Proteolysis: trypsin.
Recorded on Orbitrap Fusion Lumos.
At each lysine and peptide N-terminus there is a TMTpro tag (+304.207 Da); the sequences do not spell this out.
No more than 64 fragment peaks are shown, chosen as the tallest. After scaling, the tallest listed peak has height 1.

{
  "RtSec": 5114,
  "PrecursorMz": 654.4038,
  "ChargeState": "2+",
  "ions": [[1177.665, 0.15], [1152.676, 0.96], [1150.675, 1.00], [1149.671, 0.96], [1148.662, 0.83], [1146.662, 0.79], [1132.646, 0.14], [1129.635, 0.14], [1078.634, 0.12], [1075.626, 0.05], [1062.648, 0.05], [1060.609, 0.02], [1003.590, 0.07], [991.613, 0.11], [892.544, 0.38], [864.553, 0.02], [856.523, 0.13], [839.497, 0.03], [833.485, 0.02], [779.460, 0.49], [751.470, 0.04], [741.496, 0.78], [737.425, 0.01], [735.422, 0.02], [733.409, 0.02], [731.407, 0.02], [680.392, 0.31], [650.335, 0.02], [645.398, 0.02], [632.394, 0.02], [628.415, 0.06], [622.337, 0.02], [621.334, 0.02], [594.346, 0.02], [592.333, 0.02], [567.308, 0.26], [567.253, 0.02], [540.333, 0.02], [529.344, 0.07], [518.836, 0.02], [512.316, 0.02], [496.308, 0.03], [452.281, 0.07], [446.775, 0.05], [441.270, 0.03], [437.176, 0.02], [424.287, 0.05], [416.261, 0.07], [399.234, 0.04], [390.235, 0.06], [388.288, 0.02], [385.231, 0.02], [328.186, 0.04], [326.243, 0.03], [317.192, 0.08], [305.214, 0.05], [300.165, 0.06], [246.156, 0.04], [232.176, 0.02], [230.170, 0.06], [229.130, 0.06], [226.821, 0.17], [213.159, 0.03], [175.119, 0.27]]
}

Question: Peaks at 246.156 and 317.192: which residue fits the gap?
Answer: The peaks are 71.036 apart, matching alanine (A) with residue mass 71.037.

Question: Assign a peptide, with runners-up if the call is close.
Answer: FDLVLVAAR
Chance of being right: 99%

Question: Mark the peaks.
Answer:
y1: 175.119
y2: 246.156
y3: 317.192
y4: 416.261
y5: 529.344
y6: 628.415
y7: 741.496
y8: 856.523
b1: 452.281
b2: 567.308
b3: 680.392
b4: 779.460
b5: 892.544
b6: 991.613
b7: 1062.648
y2-NH3: 229.130
y3-NH3: 300.165
y4-NH3: 399.234
y5-NH3: 512.316
y8-NH3: 839.497
a1: 424.287
a4: 751.470
a5: 864.553
p-H2O^2+: 645.398
int(LVL): 326.243
int(DLV): 328.186
int(DLVL): 441.270
whole tag: 305.214

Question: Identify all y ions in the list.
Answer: y1, y2, y3, y4, y5, y6, y7 and y8.

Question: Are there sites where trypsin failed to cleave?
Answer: The peptide contains none.

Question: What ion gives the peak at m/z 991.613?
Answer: m/z 991.613 represents b6, namely the first 6 residues (FDLVLV), charge 1+.